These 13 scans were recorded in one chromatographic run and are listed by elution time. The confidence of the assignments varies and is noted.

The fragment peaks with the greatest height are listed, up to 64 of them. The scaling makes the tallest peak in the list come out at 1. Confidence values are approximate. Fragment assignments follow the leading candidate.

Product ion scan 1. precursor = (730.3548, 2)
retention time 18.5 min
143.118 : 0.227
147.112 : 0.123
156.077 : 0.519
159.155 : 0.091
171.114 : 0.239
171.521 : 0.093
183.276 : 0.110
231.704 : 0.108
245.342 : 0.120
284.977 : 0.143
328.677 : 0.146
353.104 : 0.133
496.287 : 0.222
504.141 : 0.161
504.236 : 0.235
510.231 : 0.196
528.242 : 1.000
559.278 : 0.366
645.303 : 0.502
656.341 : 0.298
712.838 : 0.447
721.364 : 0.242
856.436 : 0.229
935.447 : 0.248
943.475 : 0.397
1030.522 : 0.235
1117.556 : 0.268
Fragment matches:
156.077,y1 +H
528.242,y5
656.341,y6 +K
856.436,y8 +SL
943.475,y9 +S
1030.522,y10 +S
1117.556,y11 +S
559.278,y11^2
645.303,y13^2 +GD
171.114,b2 +GL
510.231,y5-H2O
143.118,a2
Best match: GLGDSSSSLKPTSSH [almost certain, 99%]
Theoretical neutral mass: 1458.6951 Da; Precursor neutral mass: 1458.695 Da

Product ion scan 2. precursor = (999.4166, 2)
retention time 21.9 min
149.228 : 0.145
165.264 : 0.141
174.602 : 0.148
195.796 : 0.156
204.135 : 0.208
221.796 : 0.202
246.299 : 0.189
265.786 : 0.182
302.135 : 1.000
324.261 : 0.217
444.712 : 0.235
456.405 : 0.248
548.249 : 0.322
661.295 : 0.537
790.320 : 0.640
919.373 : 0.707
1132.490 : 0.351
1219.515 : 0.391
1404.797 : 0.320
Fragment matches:
204.135,y2 +GK
661.295,y7
790.320,y8 +E
919.373,y9 +E
1132.490,y11 +NV
1219.515,y12 +S
302.135,b3 +SDV
Best match: SDVFSDQSNVEENGNGN[+0.9840]GK [about even, 55%] or SDVFSDQSNVEENGN[+0.9840]GNGK [less likely, 15%] or SDVFSDQSNVEEN[+0.9840]GNGNGK [less likely, 15%]
Same sequence; the site is what is uncertain.
Precursor neutral mass: 1996.819 Da

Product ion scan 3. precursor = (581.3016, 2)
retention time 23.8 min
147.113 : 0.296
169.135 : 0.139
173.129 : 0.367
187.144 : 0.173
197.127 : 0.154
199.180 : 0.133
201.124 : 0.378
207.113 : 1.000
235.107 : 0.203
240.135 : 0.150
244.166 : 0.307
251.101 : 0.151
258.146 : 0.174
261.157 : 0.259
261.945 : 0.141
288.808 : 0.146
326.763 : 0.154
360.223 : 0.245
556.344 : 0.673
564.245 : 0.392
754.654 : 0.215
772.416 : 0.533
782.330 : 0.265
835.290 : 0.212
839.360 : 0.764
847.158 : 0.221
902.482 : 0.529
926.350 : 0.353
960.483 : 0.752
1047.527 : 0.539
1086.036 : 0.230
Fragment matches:
147.113,y1 +K
261.157,y2 +N
360.223,y3 +V
556.344,y5 +PV
772.416,y7 +SE
960.483,y9 +GM
1047.527,y10 +S
201.124,b2 +LS
258.146,b3 +G
240.135,b3-H2O
173.129,a2
169.135,int PV-CO
197.127,int PV
Best match: LSGMSEPVVNK as its M+1 isotope [almost certain, 99%]
Theoretical neutral mass: 1159.5907 Da; Precursor neutral mass: 1160.589 Da (M+1 peak)

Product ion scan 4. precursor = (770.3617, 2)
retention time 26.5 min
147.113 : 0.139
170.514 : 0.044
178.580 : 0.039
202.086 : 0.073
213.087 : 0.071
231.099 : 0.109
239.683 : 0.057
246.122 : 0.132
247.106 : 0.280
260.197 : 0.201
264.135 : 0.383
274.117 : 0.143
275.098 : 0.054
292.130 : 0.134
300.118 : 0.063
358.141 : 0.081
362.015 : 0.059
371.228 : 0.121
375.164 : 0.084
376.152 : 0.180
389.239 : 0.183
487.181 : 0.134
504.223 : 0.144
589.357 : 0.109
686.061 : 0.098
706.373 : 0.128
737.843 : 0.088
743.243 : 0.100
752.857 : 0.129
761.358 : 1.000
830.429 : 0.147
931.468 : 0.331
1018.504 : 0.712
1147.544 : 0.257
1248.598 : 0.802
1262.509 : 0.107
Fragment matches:
147.113,y1 +K
260.197,y2 +I
389.239,y3 +E
589.357,y5 +SI
830.429,y8 +D[-18.0106]GS
931.468,y9 +T
1018.504,y10 +S
1147.544,y11 +E
1248.598,y12 +T
292.130,b2 +QY
371.228,y3-H2O
274.117,b2-H2O
275.098,b2-NH3
375.164,b3-H2O
376.152,b3-NH3
1262.509,b12-H2O
264.135,a2
761.358,p-H2O^2
213.087,int TE-H2O
231.099,int TE
Best match: QYTESTD[-18.0106]GSSIEIK [about even, 60%] or QYTESTDGS[-18.0106]SIEIK [less likely, 25%] or other [less likely, 15%]
Same sequence; the site is what is uncertain.
Precursor neutral mass: 1538.709 Da

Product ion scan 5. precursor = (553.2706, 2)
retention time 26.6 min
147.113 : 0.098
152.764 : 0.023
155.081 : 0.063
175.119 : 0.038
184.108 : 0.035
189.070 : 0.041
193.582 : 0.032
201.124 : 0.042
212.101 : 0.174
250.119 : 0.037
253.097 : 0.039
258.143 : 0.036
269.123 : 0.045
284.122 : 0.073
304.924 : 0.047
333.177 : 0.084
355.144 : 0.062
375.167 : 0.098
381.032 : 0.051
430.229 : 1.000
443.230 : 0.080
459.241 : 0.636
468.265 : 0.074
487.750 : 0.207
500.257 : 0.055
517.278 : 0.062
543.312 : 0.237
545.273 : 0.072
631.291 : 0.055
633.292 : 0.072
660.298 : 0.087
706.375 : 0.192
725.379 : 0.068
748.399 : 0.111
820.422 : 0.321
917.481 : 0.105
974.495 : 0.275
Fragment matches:
147.113,y1 +K
333.177,y3 +GE
430.229,y4 +P
543.312,y5 +I
706.375,y6 +Y
820.422,y7 +N
917.481,y8 +P
459.241,y8^2
974.495,y9 +G
487.750,y9^2
189.070,b2 +MG
258.143,y2-H2O
155.081,int GP
184.108,int PN-CO
212.101,int PN
269.123,int GPN
284.122,int PGE
375.167,int PNY
Best match: MGPNYIPGEK [almost certain, 99%]
Theoretical neutral mass: 1104.5274 Da; Precursor neutral mass: 1104.527 Da

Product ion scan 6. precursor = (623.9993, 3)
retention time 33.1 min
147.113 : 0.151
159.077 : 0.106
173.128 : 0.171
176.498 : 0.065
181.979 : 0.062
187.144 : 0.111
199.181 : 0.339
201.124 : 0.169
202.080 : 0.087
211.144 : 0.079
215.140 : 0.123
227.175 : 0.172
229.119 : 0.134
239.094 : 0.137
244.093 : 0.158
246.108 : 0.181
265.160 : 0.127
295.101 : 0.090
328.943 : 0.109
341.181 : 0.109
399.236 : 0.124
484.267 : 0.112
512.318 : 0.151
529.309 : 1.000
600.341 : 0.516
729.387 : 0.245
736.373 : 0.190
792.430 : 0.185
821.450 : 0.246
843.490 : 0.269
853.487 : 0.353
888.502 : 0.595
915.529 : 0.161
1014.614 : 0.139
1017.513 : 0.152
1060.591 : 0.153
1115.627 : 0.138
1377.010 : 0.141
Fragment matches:
529.309,y5
265.160,y5^2
600.341,y6 +A
729.387,y7 +E
1017.513,y10 +NSS
736.373,y15^2
399.236,b3 +RLE
512.318,b4 +I
853.487,b8
484.267,b9^2 +N
Best match: RLEILGGNNSSEAPLSGR [highly likely, 90%]
Theoretical neutral mass: 1868.9704 Da; Precursor neutral mass: 1868.976 Da

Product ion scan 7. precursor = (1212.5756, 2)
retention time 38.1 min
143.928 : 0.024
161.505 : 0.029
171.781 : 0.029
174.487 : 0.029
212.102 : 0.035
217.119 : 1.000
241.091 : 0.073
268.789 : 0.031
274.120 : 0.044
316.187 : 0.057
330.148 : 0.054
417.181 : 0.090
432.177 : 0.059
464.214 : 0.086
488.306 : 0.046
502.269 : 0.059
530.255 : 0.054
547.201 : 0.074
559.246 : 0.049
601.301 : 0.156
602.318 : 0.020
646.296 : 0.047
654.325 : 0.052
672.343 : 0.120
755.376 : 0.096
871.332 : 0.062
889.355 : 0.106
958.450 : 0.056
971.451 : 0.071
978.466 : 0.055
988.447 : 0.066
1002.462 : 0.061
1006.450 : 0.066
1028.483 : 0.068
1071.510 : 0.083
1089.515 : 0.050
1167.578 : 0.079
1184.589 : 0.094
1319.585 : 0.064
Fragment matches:
217.119,y2 +PT
316.187,y3 +V
417.181,b4
530.255,b5 +L
601.301,b6 +A
672.343,b7 +A
1089.515,b11
1002.462,y10-H2O
654.325,b7-H2O
755.376,b8-H2O
971.451,b10-NH3
1071.510,b11-H2O
1184.589,b12-H2O
502.269,a5
432.177,int SDQT
Best match: MLDGLAATNTTISDQTDSTATVPT [highly likely, 90%]
Theoretical neutral mass: 2423.1374 Da; Precursor neutral mass: 2423.137 Da

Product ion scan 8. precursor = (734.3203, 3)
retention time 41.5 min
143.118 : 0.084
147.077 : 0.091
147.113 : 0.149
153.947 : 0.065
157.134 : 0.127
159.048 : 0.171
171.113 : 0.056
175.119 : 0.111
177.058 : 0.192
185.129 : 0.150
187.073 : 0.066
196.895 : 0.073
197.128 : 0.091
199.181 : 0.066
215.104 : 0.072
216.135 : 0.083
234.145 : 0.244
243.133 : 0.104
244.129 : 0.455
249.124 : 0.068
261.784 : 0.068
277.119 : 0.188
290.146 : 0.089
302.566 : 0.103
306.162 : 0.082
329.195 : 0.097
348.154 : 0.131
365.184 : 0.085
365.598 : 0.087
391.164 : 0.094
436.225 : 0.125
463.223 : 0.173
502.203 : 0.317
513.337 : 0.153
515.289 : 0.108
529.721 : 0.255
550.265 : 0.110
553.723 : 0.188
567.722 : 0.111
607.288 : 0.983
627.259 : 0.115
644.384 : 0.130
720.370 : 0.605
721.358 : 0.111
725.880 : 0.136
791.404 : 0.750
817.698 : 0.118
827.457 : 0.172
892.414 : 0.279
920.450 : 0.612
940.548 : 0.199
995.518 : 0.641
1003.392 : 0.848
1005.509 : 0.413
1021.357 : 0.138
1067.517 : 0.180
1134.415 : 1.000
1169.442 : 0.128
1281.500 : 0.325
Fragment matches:
147.113,y1 +K
234.145,y2 +S
365.184,y3 +M
436.225,y4 +A
550.265,y5 +N
607.288,y6 +G
720.370,y7 +I
791.404,y8 +A
920.450,y9 +E
1067.517,y10 +F
171.113,b2 +IG
1003.392,b9
502.203,b9^2
567.722,b10^2 +M
1281.500,b11 +F
216.135,y2-H2O
348.154,y3-NH3
143.118,a2
157.134,int AI-CO
185.129,int AI
249.124,int FE-CO
277.119,int FE
Best match: IGDDRSDEDMFEAIGNAMSK [almost certain, 99%]
Theoretical neutral mass: 2199.9412 Da; Precursor neutral mass: 2199.939 Da

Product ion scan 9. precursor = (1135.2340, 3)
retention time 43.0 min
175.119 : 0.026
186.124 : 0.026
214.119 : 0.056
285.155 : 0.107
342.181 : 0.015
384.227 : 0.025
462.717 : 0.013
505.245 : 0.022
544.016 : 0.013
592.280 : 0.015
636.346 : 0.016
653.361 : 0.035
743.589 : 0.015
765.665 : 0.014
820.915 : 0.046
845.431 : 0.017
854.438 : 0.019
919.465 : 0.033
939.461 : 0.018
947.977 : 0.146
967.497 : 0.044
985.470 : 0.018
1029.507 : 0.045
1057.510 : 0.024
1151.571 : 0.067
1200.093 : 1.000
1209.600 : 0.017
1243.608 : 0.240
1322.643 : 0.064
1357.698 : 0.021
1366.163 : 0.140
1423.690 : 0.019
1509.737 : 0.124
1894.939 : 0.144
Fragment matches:
175.119,y1 +R
919.465,y8
1894.939,y18
947.977,y18^2
1029.507,y19^2 +Y
1151.571,y21^2 +PF
1200.093,y22^2 +P
1243.608,y23^2 +S
1322.643,y25^2 +SA
1366.163,y26^2 +S
1509.737,y29^2 +SSL
214.119,b2 +NV
285.155,b3 +A
384.227,b4 +V
845.431,b9
939.461,y18-NH3^2
653.361,b7-H2O
186.124,a2
342.181,int PPF
505.245,int PPFY
592.280,int PFYPS
Best match: NVAVSSLSSASPPFYPSAPSSNVVHGIQVSMER as its M+2 isotope [highly likely, 90%]
Theoretical neutral mass: 3400.6722 Da; Precursor neutral mass: 3402.680 Da (M+2 peak)

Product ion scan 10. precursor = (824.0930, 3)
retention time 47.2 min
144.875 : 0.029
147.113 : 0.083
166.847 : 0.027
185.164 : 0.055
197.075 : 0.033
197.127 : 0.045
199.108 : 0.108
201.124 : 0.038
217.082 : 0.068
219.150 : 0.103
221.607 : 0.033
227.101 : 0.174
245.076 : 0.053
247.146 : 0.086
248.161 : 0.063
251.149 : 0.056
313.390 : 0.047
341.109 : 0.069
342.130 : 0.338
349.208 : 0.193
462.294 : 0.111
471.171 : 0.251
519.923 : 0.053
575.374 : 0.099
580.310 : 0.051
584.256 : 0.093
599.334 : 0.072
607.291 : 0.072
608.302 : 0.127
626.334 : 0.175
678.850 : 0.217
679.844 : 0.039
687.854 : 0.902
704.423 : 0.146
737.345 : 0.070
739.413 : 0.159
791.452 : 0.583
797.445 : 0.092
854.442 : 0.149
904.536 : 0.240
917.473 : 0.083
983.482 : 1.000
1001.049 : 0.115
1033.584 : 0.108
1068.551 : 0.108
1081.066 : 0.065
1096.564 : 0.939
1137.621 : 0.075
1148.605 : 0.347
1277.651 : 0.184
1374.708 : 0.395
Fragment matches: nothing assigned
Best match: none found
Precursor neutral mass: 2469.257 Da

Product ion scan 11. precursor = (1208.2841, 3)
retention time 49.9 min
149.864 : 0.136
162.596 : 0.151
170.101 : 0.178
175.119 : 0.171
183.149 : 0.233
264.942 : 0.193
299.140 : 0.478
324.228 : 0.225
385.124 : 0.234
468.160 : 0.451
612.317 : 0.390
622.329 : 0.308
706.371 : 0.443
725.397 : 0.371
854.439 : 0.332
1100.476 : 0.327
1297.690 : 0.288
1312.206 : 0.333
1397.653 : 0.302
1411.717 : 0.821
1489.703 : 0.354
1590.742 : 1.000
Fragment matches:
622.329,y5
1489.703,y12
1590.742,y13 +T
612.317,b5
725.397,b6 +I
854.439,b7 +E
1297.690,b12
1411.717,b13 +N
706.371,b13^2
324.228,int PII
Best match: FDHIVIETTGLANPAPIIQTFYAEDEIFNDVK as its M+2 isotope [highly likely, 90%]
Theoretical neutral mass: 3619.8086 Da; Precursor neutral mass: 3621.830 Da (M+2 peak)

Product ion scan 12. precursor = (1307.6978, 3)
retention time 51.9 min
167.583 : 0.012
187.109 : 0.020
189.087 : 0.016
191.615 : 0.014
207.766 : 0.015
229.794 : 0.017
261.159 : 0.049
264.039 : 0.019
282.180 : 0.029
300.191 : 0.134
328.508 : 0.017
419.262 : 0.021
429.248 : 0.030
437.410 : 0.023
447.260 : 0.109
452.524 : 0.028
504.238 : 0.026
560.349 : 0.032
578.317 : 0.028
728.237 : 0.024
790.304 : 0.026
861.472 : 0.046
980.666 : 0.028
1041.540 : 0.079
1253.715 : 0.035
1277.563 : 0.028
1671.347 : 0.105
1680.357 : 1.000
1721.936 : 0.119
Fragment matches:
1041.540,y10
1253.715,y12 +VI
1721.936,y17
861.472,y17^2
1680.357,y32^2
187.109,b2 +SV
300.191,b3 +L
447.260,b4 +F
560.349,b5 +I
1671.347,y32-H2O^2
282.180,b3-H2O
429.248,b4-H2O
261.159,int LF
Best match: SVLFIPPGVEIEELTDDMVLPGSNIVIGPFAGHSQIK as its M+2 isotope [about even, 60%] or other [about even, 40%]
Precursor neutral mass: 3920.072 Da (M+2 peak)

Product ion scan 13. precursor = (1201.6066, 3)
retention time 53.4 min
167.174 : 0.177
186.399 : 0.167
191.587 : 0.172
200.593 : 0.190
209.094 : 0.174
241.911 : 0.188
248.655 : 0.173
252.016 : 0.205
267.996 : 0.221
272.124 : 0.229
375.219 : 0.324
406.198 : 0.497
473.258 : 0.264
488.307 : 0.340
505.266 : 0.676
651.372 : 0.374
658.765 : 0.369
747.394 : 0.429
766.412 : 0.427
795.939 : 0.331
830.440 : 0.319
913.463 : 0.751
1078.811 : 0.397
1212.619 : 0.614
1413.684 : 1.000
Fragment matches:
375.219,y3 +VEK
488.307,y4 +I
651.372,y5 +Y
913.463,y7 +FD
1212.619,y10 +GEL
1413.684,y12 +NS
406.198,b3 +LYE
505.266,b4 +V
747.394,b6 +IE
830.440,b7-H2O
Best match: LYEVIETPTDIYLVM[+15.9949]EYVNSGELFDYIVEK as its M+2 isotope [highly likely, 90%]
Theoretical neutral mass: 3599.7521 Da; Precursor neutral mass: 3601.798 Da (M+2 peak)

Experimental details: The origin of the sample is Arabidopsis thaliana. The study maps the protein interaction landscape of the plant SnRK1 kinase complex in Arabidopsis. This part holds affinity purification–mass spectrometry runs of GSrhino-tagged SnRK1 subunits and interactors, expressed in cell cultures or seedlings, with some experiments using DSP cross-linking or digitonin. The proteins underwent trypsin digestion.